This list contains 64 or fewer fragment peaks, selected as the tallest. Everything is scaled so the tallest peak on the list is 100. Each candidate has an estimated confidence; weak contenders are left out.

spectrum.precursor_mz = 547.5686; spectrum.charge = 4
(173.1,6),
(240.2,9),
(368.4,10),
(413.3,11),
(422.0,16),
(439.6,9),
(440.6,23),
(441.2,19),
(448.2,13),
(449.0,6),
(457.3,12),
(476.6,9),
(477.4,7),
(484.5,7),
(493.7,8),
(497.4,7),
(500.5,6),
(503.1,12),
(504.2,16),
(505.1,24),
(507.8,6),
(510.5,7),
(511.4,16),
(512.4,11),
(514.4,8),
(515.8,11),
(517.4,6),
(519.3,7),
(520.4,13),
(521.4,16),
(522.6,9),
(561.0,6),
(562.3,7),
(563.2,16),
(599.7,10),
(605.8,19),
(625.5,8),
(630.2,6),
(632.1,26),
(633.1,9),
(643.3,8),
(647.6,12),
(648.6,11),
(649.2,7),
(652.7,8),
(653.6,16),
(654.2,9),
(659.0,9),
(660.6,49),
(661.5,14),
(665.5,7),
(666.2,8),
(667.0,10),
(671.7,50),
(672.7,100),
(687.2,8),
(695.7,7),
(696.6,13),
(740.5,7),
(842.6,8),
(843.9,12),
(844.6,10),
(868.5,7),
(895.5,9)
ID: TAAEKPAAKPAAK(cam)PAAAKPAAAK
How sure: toss-up, 40%
Other candidates: TAAEKPAAK(cam)PAAKPAAAKPAAAK [long shot, 10%]; TAAEKPAAKPAAKPAAAK(cam)PAAAK [long shot, 10%]
The fragments leave the site open.
Neutral mass: 2186.245 Da
Fragment assignments (top candidate): 173.1: b2; 457.3: y5; 563.2: y18³⁺; 660.6: y14²⁺; 672.7: y21³⁺; 740.5: b8; 843.9: y18²⁺; 868.5: b9; 895.5: y10

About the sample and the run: Sample origin: Pseudomonas putida KT2440. The sample: strain: KT2440; material: soluble cell lysate, Ni-Sepharose eluate; treatment: His6-PhaF bait pull-down; medium: M63 nitrogen-limited minimal medium with 15 mM sodium octanoate; time: 24 hours; extract: Ni-Sepharose affinity elution. Protease for the digest: trypsin. Mass spectrometer: LTQ Orbitrap Velos. Fragmentation method: CID. Low-resolution MS/MS; allow 0.5 m/z on fragment masses.